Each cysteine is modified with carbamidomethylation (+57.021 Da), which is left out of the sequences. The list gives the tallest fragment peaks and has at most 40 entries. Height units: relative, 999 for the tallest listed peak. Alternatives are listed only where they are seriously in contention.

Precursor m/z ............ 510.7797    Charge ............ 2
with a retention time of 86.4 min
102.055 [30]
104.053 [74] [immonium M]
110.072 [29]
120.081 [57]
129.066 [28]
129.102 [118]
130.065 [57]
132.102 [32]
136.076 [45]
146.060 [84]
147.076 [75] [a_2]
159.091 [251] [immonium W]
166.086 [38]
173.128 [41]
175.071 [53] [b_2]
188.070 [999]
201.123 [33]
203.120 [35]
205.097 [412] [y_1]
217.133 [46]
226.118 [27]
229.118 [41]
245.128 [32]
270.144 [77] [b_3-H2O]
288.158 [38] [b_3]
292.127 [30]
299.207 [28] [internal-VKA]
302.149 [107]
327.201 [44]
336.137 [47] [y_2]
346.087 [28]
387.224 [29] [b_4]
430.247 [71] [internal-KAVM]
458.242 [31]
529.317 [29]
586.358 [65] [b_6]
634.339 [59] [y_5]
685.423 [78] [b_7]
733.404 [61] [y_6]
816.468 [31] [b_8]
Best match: SSIVKAVMW
Est. probability: 99%
Molecular formula: C47H77N11O12S
Bonds covered: 6 of 8
Protein: Plasma membrane calcium-transporting ATPase 2 (ATP2B2, Q01814)
Location: 859-867
Neutral mass: 1019.545 Da

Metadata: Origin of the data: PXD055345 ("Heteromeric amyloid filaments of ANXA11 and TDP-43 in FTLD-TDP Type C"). organism=Homo sapiens. Experimental condition: material: prefrontal cortex, sarkosyl-insoluble filament extract; clinical group: FTLD-TDP type C; extract: sarkosyl-insoluble, chymotrypsin digest; fraction: 1. Enzyme used for proteolysis: chymotrypsin. Fragmentation was carried out by HCD, with Q Exactive Plus as the instrument.